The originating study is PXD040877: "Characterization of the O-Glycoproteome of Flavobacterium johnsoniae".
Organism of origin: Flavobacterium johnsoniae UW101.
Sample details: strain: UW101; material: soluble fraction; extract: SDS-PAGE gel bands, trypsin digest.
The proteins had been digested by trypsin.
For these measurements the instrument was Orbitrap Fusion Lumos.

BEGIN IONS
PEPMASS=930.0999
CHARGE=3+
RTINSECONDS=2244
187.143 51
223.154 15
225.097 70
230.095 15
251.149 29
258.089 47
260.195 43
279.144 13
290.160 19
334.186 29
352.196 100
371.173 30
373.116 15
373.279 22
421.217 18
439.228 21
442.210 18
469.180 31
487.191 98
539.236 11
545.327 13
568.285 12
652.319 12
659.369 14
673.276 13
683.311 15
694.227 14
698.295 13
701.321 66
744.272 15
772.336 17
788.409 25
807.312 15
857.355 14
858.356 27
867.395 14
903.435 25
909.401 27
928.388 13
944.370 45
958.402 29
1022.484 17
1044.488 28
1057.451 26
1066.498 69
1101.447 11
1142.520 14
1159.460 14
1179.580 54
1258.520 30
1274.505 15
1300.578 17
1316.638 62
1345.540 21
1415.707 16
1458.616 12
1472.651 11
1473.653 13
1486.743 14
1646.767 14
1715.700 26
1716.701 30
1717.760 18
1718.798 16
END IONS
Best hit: TIHSFDPC[Carbamidomethyl]IAC[Carbamidomethyl]AVHLYDENGDIIK
Confidence: secure, 99%
Alternative assignments: nothing close
Modified residues: carbamidomethylation on C8 and carbamidomethylation on C11 | Calculated monoisotopic mass: 2787.2996 Da | Precursor error: -7.8 ppm | Matched intensity: 67% | Bonds covered: 16 of 23 | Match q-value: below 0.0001 | Protein: Nickel-dependent hydrogenase, large subunit (Fjoh_3907, A5FD05) | Protein positions: 545-568 | Neutral mass: 2787.278 Da | Stretches of unproven order: T1-H3, F5-D6, P7-C8, I9-A10, G20-D21, I23-K24
Fragment assignments: 260.195: y2+, 373.279: y3+, 187.143: y3++, 545.327: y5+, 659.369: y6+, 788.409: y7+, 903.435: y8+, 1066.498: y9+, 1179.580: y10+, 1316.638: y11+, 1415.707: y12+, 1486.743: y13+, 1646.767: y14+, 1044.488: y18++, 352.196: b3+, 439.228: b4+, 701.321: b6+, 958.402: b8+, 1142.520: b10+, 1472.651: b13+, 334.186: b3-H2O+, 421.217: b4-H2O+, 568.285: b5-H2O+, 683.311: b6-H2O+, 223.154: int(IH-CO), 225.097: int(HS), 230.095: int(PC[Carbamidomethyl]-CO), 251.149: int(IH), 258.089: int(PC[Carbamidomethyl]), 371.173: int(PC[Carbamidomethyl]I), 373.116: int(DPC[Carbamidomethyl]), 442.210: int(PC[Carbamidomethyl]IA), 487.191: int(HSFD), 673.276: int(PC[Carbamidomethyl]IAC[Carbamidomethyl]A), 1473.653: b13+ isotope